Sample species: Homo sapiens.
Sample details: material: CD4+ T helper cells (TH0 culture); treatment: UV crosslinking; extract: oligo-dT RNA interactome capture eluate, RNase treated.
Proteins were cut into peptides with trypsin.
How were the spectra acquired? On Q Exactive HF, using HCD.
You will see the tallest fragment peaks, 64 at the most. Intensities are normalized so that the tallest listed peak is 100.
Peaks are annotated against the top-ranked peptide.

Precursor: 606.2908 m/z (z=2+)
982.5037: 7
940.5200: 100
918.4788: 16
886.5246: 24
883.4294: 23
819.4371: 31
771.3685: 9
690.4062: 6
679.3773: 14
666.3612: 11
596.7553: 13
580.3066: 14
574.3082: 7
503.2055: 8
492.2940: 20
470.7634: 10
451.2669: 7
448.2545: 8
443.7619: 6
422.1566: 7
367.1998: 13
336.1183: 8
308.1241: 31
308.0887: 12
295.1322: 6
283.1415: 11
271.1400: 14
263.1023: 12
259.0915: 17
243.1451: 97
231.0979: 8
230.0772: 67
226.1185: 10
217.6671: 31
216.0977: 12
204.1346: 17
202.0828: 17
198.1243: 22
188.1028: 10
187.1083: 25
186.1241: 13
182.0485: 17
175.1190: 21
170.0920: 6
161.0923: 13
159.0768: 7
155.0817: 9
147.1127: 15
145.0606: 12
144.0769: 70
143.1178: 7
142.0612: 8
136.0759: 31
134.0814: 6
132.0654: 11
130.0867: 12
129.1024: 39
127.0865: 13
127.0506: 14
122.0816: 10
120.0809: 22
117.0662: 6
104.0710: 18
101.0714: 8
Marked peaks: 230.08 = b2, 819.44 = y7-CH4SO, 136.08 = immonium Y, 883.43 = y7, 175.12 = y1, 202.08 = a2, 580.31 = y4, 679.38 = y5, 145.06 = a1, 451.27 = y3, 982.50 = y8
Likeliest peptide: (+57.02)-DGVGM(+15.99)VEYLR - 45% / D(+57.02)GVGM(+15.99)VEYLR - 25%
The fragments leave the site open.